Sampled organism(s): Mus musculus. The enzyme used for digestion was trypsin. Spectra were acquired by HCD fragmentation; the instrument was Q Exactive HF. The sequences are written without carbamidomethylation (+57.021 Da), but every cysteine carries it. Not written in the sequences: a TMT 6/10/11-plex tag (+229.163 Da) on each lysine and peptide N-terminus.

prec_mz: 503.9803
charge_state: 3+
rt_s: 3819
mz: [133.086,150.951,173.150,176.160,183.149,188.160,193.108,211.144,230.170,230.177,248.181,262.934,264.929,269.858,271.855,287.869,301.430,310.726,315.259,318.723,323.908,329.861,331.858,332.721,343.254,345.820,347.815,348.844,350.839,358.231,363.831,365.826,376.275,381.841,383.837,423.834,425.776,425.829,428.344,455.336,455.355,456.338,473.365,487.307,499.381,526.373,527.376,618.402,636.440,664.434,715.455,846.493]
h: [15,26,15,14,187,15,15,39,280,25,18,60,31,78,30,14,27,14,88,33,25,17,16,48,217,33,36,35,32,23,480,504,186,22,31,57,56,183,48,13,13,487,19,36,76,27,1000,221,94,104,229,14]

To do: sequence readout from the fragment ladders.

Precursor at m/z 503.9803 and 3+, hence neutral mass 1508.919 Da.

The y ions, taken from the C-terminus, build up from water plus a proton (19.018):
y1 376.275: +357.257 = K(+229.16)
y3 618.402: +242.127 = perhaps E + L/I (order unknown)
y4 715.455: +97.053 = P
y5 846.493: +131.038 = M
What is left from the last y ion to MH+: 663.43 = residues not identified by this step

b series, N-terminal end first, starting from the mass of a proton (1.007):
b1 343.254: +342.247 = L/I with the terminal +229.16
b2 456.338: +113.084 = L/I
b3 527.376: +71.038 = A
b4 664.434: +137.058 = H

What the steps support is LLAHMP[242.127 Da]K; they leave the rest open. L stands for leucine or isoleucine, which have the same mass.

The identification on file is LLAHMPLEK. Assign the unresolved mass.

- LE: calculated 242.127, observed 242.127
The whole peptide comes to 1508.915 Da, against 1508.919 measured.

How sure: 99%
Fragment assignments: y1 = 376.275; y3 = 618.402; y4 = 715.455; y4²⁺ = 358.231; y5 = 846.493; b1 = 343.254; b2 = 456.338; b3 = 527.376; b4 = 664.434; b4²⁺ = 332.721; y2-H2O = 487.307; a1 = 315.259; a2 = 428.344; a3 = 499.381; a4 = 636.440; PL-CO internal = 183.149; PL internal = 211.144; tag ion = 230.170